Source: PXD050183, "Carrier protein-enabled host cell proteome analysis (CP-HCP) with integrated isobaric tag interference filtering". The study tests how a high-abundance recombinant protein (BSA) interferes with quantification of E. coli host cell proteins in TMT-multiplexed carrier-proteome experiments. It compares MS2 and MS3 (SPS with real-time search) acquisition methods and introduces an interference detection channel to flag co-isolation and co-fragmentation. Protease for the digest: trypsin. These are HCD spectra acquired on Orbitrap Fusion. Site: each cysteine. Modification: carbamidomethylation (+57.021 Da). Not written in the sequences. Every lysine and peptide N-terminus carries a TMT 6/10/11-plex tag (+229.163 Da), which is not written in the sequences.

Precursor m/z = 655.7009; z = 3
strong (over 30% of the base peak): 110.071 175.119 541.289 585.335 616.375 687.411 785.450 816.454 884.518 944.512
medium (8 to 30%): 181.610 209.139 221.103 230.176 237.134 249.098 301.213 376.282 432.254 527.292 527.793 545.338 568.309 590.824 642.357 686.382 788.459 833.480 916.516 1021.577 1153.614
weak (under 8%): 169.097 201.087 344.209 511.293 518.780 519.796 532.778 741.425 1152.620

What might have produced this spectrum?
1) AMLAAEQHVVTPALER, probability 0.99

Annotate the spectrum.
immonium H = 110.071 | internal PA = 169.097 | y1 = 175.119 | internal AE = 201.087 | internal HV-CO = 209.139 | internal HV = 237.134 | b1 = 301.213 | b2 = 432.254 | y9++ = 511.293 | b8-NH3++ = 532.778 | b8++ = 541.289 | b3 = 545.338 | y5-NH3 = 568.309 | y5 = 585.335 | b9++ = 590.824 | b4 = 616.375 | y6 = 686.382 | b5 = 687.411 | y7 = 785.450 | a6 = 788.459 | b6 = 816.454 | y8 = 884.518 | a7 = 916.516 | b7 = 944.512 | y9 = 1021.577

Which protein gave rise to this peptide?
Glycerol dehydrogenase (gldA, P0A9S5), residues 217 to 232.

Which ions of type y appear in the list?
y1, y5, y6, y7, y8 and y9.